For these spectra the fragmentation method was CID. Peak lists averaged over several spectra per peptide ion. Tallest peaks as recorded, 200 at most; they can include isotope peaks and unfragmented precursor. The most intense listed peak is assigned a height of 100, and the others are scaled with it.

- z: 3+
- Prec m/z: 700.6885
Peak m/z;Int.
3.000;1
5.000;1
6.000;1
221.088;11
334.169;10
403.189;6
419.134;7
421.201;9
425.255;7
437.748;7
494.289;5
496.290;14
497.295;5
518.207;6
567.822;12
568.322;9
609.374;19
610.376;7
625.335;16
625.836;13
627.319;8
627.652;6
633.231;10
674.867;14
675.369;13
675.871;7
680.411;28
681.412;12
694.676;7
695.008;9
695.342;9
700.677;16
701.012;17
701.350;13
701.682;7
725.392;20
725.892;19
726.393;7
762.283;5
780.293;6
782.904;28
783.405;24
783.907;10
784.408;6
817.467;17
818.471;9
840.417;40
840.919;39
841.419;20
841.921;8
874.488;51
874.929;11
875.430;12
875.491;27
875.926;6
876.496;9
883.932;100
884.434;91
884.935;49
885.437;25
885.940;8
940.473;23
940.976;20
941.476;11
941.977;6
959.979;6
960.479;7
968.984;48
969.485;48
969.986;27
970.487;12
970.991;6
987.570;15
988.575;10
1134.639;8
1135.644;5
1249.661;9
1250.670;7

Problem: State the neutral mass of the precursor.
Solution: 2099.044 Da [(m/z − 1.00728) × 3].

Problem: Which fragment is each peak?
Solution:
m/z 425.255: y3+ +LHR
m/z 496.290: y4+ +A
m/z 609.374: y5+ +L
m/z 680.411: y6+ +A
m/z 817.467: y7+ +H
m/z 874.488: y8+ +G
m/z 437.748: y8++
m/z 987.570: y9+ +I
m/z 494.289: y9++
m/z 1134.639: y10+ +F
m/z 567.822: y10++
m/z 1249.661: y11+ +D
m/z 625.335: y11++
m/z 674.867: y12++ +V
m/z 725.392: y13++ +T
m/z 782.904: y14++ +D
m/z 840.417: y15++ +D
m/z 883.932: y16++ +S
m/z 940.473: y17++ +L
m/z 627.319: y17+++
m/z 968.984: y18++ +G
m/z 221.088: b2+ +YG
m/z 334.169: b3+ +L
m/z 421.201: b4+ +S
m/z 874.929: y16-H2O++
m/z 959.979: y18-H2O++
m/z 403.189: b4-H2O+
m/z 694.676: precursor-H2O+++
m/z 695.008: precursor-NH3+++
m/z 700.677: precursor+++
m/z 419.134: int SDDT
m/z 497.295: y4+ iso1
m/z 568.322: y10++ iso1
m/z 610.376: y5+ iso1
m/z 625.836: y11++ iso1
m/z 627.652: y17+++ iso1
m/z 675.369: y12++ iso1
m/z 675.871: y12++ iso2
m/z 681.412: y6+ iso1
m/z 695.342: precursor-NH3+++ iso1
m/z 701.012: precursor+++ iso1
m/z 701.350: precursor+++ iso2
m/z 701.682: precursor+++ iso3
m/z 725.892: y13++ iso1
m/z 726.393: y13++ iso2
m/z 783.405: y14++ iso1
m/z 783.907: y14++ iso2
m/z 784.408: y14++ iso3
m/z 818.471: y7+ iso1
m/z 840.919: y15++ iso1
m/z 841.419: y15++ iso2
m/z 841.921: y15++ iso3
m/z 875.430: y16-H2O++ iso1
m/z 875.491: y8+ iso1
m/z 875.926: y16-H2O++ iso2
m/z 876.496: y8+ iso2
m/z 884.434: y16++ iso1
m/z 884.935: y16++ iso2
m/z 885.437: y16++ iso3
m/z 940.976: y17++ iso1
m/z 941.476: y17++ iso2
m/z 941.977: y17++ iso3
m/z 960.479: y18-H2O++ iso1
m/z 969.485: y18++ iso1
m/z 969.986: y18++ iso2
m/z 970.487: y18++ iso3
m/z 988.575: y9+ iso1
m/z 1135.644: y10+ iso1
m/z 1250.670: y11+ iso1

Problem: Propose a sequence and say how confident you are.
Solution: YGLSDDTVDFIGHALALHR - high